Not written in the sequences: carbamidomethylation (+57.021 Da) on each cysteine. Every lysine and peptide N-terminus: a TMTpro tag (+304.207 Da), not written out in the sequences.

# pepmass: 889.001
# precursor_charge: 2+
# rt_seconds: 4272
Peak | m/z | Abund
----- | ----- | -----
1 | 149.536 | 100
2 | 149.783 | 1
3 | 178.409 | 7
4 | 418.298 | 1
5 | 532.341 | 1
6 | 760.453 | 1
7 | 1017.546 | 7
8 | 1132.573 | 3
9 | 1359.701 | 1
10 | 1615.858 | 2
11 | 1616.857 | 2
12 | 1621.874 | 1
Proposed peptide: LNLN[Deamidated]GNWLLTASR, 90%
Mods: deamidation on N4
Formula: C73[13C]7H130N20[15N]2O23
Calculated mass: 1775.9855 Da
Intensity explained: 12%
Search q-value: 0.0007
From protein: pre-mRNA 3' end processing protein WDR33 (WDR33, Q9C0J8)
Organism: Homo sapiens
Precursor neutral mass: 1775.987 Da
Fragment ions: 418.298 b1, 532.341 b2, 760.453 b4, 1017.546 y9, 1132.573 y10, 1359.701 y12

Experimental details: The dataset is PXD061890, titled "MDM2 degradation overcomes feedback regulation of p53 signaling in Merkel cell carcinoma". The specimen is from Homo sapiens. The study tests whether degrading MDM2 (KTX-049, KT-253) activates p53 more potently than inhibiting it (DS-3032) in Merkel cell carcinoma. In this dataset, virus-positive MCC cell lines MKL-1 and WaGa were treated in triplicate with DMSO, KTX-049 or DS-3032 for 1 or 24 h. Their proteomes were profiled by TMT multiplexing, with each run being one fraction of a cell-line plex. Protease: trypsin. Instrument = Orbitrap Fusion Lumos; fragmentation = HCD.